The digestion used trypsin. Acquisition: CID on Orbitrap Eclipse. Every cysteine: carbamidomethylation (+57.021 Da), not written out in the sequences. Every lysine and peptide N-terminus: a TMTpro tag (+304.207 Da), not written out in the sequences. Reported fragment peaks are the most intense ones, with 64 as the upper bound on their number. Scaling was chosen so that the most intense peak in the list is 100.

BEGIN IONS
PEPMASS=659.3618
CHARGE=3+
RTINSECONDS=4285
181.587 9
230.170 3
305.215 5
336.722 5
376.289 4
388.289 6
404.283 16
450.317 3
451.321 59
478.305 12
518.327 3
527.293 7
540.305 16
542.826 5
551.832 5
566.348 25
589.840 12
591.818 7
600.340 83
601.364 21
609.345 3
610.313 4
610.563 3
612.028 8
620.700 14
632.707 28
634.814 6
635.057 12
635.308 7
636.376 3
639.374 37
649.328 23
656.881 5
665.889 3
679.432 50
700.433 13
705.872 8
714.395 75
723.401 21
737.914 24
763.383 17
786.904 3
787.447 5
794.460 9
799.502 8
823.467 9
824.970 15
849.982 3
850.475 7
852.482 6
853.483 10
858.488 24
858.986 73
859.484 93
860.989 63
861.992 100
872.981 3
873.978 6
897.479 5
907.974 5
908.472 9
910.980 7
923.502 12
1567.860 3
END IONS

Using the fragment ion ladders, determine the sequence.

With a charge of 3+, the precursor at m/z 659.3618 amounts to 1975.064 Da as a neutral molecule.

In the y series, reading runs from the C-terminus and begins at water plus a proton (19.018):
y1 451.321: +432.303 = K(+304.21)
y2 566.348: +115.027 = D
y3 679.432: +113.084 = L/I
y4 794.460: +115.028 = D
y5 923.502: +129.042 = E
Taking the last y ion from MH+ leaves 1052.57 = a gap, left open

b series, N-terminal residue first, counted from a proton (1.007):
b1 404.283: +403.276 = V with the terminal +304.21
b? 518.327: +114.044 = perhaps N, or G + G
b? 897.479: +379.152 = a gap, left open

Between the cleavages of b 897.479 and y 923.502, by the precursor mass: 156.10 = R

These singly charged ions give only part of the sequence: V(114.044 Da)(379.152 Da)REDLDK. L = Leu or Ile.

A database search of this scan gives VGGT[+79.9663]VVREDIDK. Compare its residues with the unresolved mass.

- GG: calculated 114.043, observed 114.044
- T[+79.9663]VV: calculated 379.151, observed 379.152
The peptide's calculated mass is 1975.064 Da.

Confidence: 99%
Assigned peaks:
| m/z | ion |
|---|---|
| 305.215 | intact tag |
| 376.289 | a1 |
| 404.283 | b1 |
| 451.321 | y1 |
| 478.305 | b7-H3PO4(2+) |
| 518.327 | b3 |
| 527.293 | b7(2+) |
| 540.305 | y6(2+) |
| 542.826 | b8-H3PO4(2+) |
| 566.348 | y2 |
| 589.840 | y7(2+) |
| 591.818 | b8(2+) |
| 600.340 | b9-H3PO4(2+) |
| 601.364 | b4-H3PO4 |
| 639.374 | y8(2+) |
| 649.328 | b9(2+) |
| 656.881 | b10-H3PO4(2+) |
| 679.432 | y3 |
| 700.433 | b5-H3PO4 |
| 705.872 | b10(2+) |
| 714.395 | b11-H3PO4(2+) |
| 737.914 | y11-H3PO4(2+) |
| 763.383 | b11(2+) |
| 786.904 | y11(2+) |
| 794.460 | y4 |
| 799.502 | b6-H3PO4 |
| 897.479 | b6 |
| 923.502 | y5 |